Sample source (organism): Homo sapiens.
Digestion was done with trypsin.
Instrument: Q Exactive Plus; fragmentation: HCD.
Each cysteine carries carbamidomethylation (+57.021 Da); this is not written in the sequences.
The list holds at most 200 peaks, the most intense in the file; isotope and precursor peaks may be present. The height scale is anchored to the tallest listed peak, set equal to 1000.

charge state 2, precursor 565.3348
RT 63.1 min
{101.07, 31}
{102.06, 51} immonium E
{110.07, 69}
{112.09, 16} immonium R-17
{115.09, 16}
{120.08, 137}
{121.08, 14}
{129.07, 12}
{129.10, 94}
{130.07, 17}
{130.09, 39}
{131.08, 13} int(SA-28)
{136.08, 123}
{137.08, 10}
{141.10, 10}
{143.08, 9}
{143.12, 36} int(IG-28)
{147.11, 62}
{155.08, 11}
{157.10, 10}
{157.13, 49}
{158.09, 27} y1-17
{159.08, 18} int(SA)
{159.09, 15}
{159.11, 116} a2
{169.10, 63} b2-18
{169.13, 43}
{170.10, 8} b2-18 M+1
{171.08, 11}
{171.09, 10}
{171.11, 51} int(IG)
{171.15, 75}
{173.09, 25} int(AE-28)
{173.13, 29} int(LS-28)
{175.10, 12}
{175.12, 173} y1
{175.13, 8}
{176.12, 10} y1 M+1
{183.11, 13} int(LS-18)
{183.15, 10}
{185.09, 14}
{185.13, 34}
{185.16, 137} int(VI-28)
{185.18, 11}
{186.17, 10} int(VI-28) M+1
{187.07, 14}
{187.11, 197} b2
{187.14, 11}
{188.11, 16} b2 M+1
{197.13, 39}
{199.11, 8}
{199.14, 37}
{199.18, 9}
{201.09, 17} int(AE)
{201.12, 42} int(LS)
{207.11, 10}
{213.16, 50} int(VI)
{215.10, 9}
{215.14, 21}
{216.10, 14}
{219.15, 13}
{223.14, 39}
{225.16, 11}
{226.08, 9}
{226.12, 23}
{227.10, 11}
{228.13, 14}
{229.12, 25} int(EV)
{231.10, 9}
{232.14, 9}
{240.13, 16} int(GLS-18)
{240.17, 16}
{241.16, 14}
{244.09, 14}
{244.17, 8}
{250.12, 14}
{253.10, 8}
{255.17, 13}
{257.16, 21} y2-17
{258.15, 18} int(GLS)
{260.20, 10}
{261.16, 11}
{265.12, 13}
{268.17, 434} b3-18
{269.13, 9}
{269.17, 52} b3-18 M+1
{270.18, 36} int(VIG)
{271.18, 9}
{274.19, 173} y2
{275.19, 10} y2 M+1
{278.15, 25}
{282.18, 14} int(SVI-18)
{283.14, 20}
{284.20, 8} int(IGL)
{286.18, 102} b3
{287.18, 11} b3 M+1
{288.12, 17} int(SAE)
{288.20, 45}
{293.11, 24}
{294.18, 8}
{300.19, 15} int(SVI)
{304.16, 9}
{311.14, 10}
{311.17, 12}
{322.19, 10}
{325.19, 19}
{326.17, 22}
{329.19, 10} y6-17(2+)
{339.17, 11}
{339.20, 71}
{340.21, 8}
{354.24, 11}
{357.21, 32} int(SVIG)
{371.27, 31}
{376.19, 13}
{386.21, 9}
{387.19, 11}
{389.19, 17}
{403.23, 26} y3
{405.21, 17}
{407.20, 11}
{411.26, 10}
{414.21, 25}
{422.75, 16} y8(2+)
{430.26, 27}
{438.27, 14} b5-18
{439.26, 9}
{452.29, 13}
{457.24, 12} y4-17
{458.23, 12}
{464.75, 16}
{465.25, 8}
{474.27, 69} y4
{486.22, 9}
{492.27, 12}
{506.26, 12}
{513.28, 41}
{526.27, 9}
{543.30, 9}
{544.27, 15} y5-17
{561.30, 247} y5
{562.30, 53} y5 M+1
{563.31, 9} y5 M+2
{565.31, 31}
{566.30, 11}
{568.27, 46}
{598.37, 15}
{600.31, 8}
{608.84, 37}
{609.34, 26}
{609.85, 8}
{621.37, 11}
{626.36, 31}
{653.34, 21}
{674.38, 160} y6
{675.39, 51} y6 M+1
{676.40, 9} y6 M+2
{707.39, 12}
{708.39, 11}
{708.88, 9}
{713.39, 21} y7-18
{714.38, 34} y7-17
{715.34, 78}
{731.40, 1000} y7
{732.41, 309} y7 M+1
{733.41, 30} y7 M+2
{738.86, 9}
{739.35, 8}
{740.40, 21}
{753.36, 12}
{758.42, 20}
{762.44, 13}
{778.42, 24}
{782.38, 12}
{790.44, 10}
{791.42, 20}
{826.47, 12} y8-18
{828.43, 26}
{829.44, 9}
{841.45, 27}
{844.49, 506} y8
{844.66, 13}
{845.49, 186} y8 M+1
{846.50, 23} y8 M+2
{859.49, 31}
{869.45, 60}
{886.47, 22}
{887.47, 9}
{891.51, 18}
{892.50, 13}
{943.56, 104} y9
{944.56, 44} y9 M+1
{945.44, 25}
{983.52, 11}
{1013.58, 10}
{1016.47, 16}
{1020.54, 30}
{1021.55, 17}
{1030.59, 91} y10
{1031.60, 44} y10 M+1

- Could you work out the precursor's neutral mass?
  The m/z less the proton mass (1.00728), all multiplied by 2, is 1128.655 Da.

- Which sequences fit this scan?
  VSVIGLSAEVR
Reliability: 99%